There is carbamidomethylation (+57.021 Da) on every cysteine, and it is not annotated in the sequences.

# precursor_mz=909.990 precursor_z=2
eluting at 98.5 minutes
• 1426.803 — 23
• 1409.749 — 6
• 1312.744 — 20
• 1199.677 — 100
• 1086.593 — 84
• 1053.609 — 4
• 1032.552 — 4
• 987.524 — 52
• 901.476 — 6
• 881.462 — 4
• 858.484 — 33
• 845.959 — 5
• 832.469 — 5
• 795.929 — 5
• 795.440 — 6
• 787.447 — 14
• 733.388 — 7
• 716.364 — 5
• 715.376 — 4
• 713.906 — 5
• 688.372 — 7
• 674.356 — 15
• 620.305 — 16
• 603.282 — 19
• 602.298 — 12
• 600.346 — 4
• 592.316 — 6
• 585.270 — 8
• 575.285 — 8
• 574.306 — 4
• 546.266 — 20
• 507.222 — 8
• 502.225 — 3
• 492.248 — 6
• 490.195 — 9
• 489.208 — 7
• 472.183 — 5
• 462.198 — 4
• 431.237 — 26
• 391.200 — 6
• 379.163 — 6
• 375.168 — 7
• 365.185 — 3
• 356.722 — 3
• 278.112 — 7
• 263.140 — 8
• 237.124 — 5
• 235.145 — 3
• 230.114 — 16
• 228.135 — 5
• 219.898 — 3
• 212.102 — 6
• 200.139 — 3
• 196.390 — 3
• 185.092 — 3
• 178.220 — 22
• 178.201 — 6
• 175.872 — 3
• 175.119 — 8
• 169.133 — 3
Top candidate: GATYNIIVEALKDQQR, 0.99
Modified residues: none
Calculated mass: 1817.9636 Da
Matched intensity: 82%
Bonds covered: 13 of 15
Precursor neutral mass: 1817.965 Da
Order taken from the database: G1-A2
Ions assigned:
• 1426.803 — 23 "y12"
• 1409.749 — 6 "?"
• 1312.744 — 20 "y11"
• 1199.677 — 100 "y10"
• 1086.593 — 84 "y9"
• 1053.609 — 4 "?"
• 1032.552 — 4 "b10"
• 987.524 — 52 "y8"
• 901.476 — 6 "prec-NH3(2+)"
• 881.462 — 4 "?"
• 858.484 — 33 "y7"
• 845.959 — 5 "y14(2+)"
• 832.469 — 5 "b8"
• 795.929 — 5 "?"
• 795.440 — 6 "y13(2+)"
• 787.447 — 14 "y6"
• 733.388 — 7 "b7"
• 716.364 — 5 "b7-NH3"
• 715.376 — 4 "b7-H2O"
• 713.906 — 5 "y12(2+)"
• 688.372 — 7 "?"
• 674.356 — 15 "y5"
• 620.305 — 16 "b6"
• 603.282 — 19 "b6-NH3"
• 602.298 — 12 "b6-H2O"
• 600.346 — 4 "y10(2+)"
• 592.316 — 6 "?"
• 585.270 — 8 "?"
• 575.285 — 8 "?"
• 574.306 — 4 "?"
• 546.266 — 20 "y4"
• 507.222 — 8 "b5"
• 502.225 — 3 "?"
• 492.248 — 6 "TYNI internal"
• 490.195 — 9 "b5-NH3"
• 489.208 — 7 "b5-H2O"
• 472.183 — 5 "?"
• 462.198 — 4 "?"
• 431.237 — 26 "y3"
• 391.200 — 6 "YNI internal"
• 379.163 — 6 "TYN internal"
• 375.168 — 7 "b4-H2O"
• 365.185 — 3 "?"
• 356.722 — 3 "?"
• 278.112 — 7 "YN internal"
• 263.140 — 8 "?"
• 237.124 — 5 "?"
• 235.145 — 3 "?"
• 230.114 — 16 "b3"
• 228.135 — 5 "NI internal"
• 219.898 — 3 "?"
• 212.102 — 6 "b3-H2O"
• 200.139 — 3 "NI-CO internal"
• 196.390 — 3 "?"
• 185.092 — 3 "?"
• 178.220 — 22 "?"
• 178.201 — 6 "?"
• 175.872 — 3 "?"
• 175.119 — 8 "y1"
• 169.133 — 3 "?"

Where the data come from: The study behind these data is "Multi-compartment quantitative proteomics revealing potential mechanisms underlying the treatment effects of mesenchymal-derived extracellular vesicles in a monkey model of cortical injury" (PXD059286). Source organism: Macaca mulatta. The proteins underwent trypsin digestion. Setup: Orbitrap Fusion Lumos, HCD.